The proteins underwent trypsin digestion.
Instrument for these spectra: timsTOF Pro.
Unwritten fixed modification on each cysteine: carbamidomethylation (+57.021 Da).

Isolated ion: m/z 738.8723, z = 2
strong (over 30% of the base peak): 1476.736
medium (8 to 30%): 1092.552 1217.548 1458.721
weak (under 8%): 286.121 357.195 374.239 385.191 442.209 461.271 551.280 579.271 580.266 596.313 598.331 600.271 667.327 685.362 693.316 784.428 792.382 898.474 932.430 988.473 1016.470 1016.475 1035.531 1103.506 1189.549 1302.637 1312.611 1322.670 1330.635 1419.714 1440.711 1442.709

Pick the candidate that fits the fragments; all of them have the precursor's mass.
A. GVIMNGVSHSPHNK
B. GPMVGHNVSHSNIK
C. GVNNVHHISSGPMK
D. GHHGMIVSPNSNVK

B, GPMVGHNVSHSNIK. Matching the b and y ions to the spectrum gives 2 for A, 21 for B, 3 for C and 2 for D.

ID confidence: very strong
Peak labels: 374.24 -> y3 +NIK | 461.27 -> y4 +S | 598.33 -> y5 +H | 685.36 -> y6 +S | 784.43 -> y7 +V | 898.47 -> y8 +N | 1035.53 -> y9 +H | 1092.55 -> y10 +G | 596.31 -> y11^2 +V | 1322.67 -> y12 +M | 1419.71 -> y13 +P | 286.12 -> b3 +GPM | 385.19 -> b4 +V | 442.21 -> b5 +G | 579.27 -> b6 +H | 693.32 -> b7 +N | 792.38 -> b8 +V | 1016.48 -> b10 +SH | 1103.51 -> b11 +S | 1217.55 -> b12 +N | 1330.64 -> b13 +I | 600.27 -> b12-H2O^2 | 1312.61 -> b13-H2O | 357.20 -> a4 | 988.47 -> a10 | 1189.55 -> a12 | 1302.64 -> a13 | 1476.74 -> precursor